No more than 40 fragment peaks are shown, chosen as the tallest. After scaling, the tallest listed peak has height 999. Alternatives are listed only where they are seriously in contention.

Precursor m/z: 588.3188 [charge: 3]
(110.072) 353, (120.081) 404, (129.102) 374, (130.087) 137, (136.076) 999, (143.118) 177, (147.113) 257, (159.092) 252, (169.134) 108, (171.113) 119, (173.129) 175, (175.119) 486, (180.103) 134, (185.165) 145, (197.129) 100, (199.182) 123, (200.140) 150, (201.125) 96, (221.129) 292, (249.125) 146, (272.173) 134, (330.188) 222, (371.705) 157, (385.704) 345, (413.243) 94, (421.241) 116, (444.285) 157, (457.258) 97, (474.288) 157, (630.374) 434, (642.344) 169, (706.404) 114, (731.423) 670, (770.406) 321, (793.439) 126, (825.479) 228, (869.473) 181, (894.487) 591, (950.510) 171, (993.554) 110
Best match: IM[Oxidation]RPQQVYTGVWLR (confidence 99%)
Error: -0.2 ppm; Cleavages seen: 7 of 13; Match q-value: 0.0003; Measured neutral mass: 1761.935 Da
Labelled peaks: 136.08 is imm. Y, 159.09 is imm. W, 175.12 is y1, 197.13 is b2-CH4SO, 385.70 is b6^2, 457.26 is y3-NH3, 474.29 is y3, 630.37 is y5, 642.34 is b5, 706.40 is b6-CH4SO, 731.42 is y6, 770.41 is b6, 869.47 is b7, 894.49 is y7, 993.55 is y8

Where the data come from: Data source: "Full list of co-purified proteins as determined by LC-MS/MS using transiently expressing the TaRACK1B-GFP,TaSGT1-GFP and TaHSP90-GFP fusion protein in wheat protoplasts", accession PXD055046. Sampled organism(s): Triticum aestivum. Recorded for this sample: material: protoplasts; genotype: transient expression of TaSGT1-GFP; treatment: bait TaSGT1-GFP; time: 16 h after transfection; extract: immunoprecipitation eluate. Digest: trypsin. MS/MS fragmentation: HCD.